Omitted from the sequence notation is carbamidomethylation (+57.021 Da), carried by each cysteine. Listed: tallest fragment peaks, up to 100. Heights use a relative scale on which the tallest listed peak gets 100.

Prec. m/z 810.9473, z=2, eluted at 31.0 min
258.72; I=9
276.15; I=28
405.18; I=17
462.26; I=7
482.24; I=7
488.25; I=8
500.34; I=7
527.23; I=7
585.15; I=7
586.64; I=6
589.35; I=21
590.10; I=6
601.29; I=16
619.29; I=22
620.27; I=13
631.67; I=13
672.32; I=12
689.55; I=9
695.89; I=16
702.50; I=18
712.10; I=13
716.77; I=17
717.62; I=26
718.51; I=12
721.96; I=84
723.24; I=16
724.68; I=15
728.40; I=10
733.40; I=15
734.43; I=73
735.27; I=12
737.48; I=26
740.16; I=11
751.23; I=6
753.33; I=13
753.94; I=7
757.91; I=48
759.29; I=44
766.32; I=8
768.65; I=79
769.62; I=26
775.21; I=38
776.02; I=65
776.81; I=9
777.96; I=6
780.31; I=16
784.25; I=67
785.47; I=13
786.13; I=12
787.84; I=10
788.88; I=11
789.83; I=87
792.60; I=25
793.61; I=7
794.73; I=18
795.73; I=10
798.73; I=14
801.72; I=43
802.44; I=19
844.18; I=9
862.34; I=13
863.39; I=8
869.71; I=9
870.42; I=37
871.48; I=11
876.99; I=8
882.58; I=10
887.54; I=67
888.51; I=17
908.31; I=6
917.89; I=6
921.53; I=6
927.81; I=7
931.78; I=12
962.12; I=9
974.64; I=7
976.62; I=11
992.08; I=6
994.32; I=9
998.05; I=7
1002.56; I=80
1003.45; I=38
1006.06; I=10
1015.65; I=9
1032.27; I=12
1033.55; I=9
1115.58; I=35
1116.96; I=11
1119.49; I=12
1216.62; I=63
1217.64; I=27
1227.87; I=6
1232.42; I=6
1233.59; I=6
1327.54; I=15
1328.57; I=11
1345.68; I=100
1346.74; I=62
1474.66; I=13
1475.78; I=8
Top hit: FKETIDQGLSLLEK
P(correct): 99%
Other candidates: none close
Molecular formula: C73H121N17O24 | Monoisotopic mass: 1619.8770 Da | Error: +1.9 ppm | Share of listed intensity explained: 44% | Residues whose order the peaks leave open: L11-E13
Marked peaks:
ion	m/z
y12	1345.68
y9	1002.56
b6	734.43
y8	887.54
y11	1216.62
y12 M+1	1346.74
y7	759.29
precursor-H2O^2	801.72
y9 M+1	1003.45
y8-NH3	870.42
y10	1115.58
y2 or b2	276.15
y11 M+1	1217.64
y13^2	737.48
b5	619.29
y5	589.35
y6	702.50
b3	405.18
y8 M+1	888.51
b5-H2O	601.29
b13	1474.66
b7	862.34
b6 M+1	735.27
b10	1119.49
y8-NH3 M+1	871.48
b13 M+1	1475.78
b7 M+1	863.39
b4-H2O	488.25

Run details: organism=Eubacterium limosum. Recorded for this sample: strain: ATCC 8486; genome: CP019962.1; material: cells; treatment: gamma-butyrobetaine as growth substrate; dose: 50 mM; medium: defined anaerobic low salt medium. Proteins were digested with trypsin. Spectra from Orbitrap Fusion. Fragment masses are of low resolution, good to about 0.5 m/z.